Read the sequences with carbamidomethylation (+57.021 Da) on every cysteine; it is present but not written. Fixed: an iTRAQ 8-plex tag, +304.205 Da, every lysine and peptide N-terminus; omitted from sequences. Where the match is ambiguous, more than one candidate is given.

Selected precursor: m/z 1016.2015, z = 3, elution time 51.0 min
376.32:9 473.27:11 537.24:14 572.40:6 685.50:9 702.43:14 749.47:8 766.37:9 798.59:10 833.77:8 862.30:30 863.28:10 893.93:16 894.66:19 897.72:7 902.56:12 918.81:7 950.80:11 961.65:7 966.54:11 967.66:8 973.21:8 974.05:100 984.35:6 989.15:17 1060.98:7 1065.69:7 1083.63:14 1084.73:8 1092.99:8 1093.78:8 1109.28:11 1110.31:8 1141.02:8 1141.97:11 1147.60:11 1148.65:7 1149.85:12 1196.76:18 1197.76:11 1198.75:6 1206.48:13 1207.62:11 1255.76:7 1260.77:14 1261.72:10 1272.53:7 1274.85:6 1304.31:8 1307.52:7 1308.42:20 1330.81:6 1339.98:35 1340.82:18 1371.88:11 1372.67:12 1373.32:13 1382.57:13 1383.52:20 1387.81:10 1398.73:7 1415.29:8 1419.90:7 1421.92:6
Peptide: AM(ox)QDAEVSKSDIGEVILVGGM(ox)TR
Certainty: 0.99
Chemical formula: C114[13C]14H220N34[15N]2O44S2
Matched intensity: 28%
Backbone bonds with an ion: 11 of 22
Order not shown by the fragments: M2-D4, A5-E6, S8-D11, G13-E14, G19-R23
Peak annotations: 376.32 b1, 537.24 y5, 749.47 y7, 766.37 b4, 862.30 y8, 863.28 y8+i, 893.93 b11^2, 950.80 b12^2, 961.65 y9, 966.54 b6, 967.66 b6+i, 1065.69 b7, 1092.99 b15^2, 1147.60 y11, 1148.65 y11+i, 1149.85 b16^2, 1206.48 b17^2, 1255.76 b18^2, 1260.77 y12, 1261.72 y12+i

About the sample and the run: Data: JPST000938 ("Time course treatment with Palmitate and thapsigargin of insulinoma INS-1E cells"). The sample analysed here came from Rattus rattus. Sample details: material: INS-1E insulinoma cells; strain: INS-1E. The proteins were cleaved with trypsin. The spectra come from LTQ Orbitrap Velos, and fragmentation was by CID. The fragment scans are low resolution (about ±0.5 m/z).